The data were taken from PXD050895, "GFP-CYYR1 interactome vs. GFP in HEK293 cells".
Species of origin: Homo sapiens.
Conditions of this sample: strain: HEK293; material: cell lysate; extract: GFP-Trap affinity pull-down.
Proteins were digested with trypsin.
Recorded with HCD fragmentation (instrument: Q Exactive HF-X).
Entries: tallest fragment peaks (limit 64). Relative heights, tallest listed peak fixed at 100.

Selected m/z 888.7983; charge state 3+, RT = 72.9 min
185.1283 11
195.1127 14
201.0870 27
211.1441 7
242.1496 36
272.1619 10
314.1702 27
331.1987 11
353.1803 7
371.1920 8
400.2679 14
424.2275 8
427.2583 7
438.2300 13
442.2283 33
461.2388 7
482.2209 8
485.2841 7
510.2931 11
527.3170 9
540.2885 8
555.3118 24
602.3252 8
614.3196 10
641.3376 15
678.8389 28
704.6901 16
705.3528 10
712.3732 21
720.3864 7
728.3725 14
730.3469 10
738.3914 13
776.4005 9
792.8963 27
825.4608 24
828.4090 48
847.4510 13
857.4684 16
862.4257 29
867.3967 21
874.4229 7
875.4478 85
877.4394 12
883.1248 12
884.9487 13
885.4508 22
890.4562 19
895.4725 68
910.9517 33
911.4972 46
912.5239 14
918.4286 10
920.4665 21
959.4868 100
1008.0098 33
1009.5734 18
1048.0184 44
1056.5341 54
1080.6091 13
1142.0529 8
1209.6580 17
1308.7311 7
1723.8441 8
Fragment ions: y(4)+ at 540.29; y(5)+ at 641.34; y(6)+ at 712.37; y(7)+ at 825.46; y(9)+ at 1009.57; y(10)+ at 1080.61; y(11)+ at 1209.66; y(12)+ at 1308.73; y(17)++ at 895.47; b(6)+ at 738.39; b(7)+ at 875.45; b(7)++ at 438.23; b(11)++ at 614.32; b(12)++ at 678.84; b(13)++ at 728.37; b(14)++ at 792.90; b(15)++ at 828.41; b(16)++ at 884.95; b(17)++ at 920.47; b(6)-H2O+ at 720.39; a(7)+ at 847.45; prec-NH3+++ at 883.12; EAI internal at 314.17; PPSA internal at 353.18; PPSAE internal at 482.22; b(16)++ M+1 at 885.45
Possible identities:
- YRLSFAHPPSAEVEAIALATLHDR [99%]
Molecular formula: C120H186N34O35; Theoretical neutral mass: 2663.3820 Da; Mass error: -3.3 ppm; Intensity explained: 43%; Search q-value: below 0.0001; Protein: Phosphoribosylformylglycinamidine synthase (PFAS, O15067); Location: 125-148; Protein's organism: Homo sapiens; Measured neutral mass: 2663.373 Da; Stretches of unproven order: Y1-A6, P8-A11, L21-R24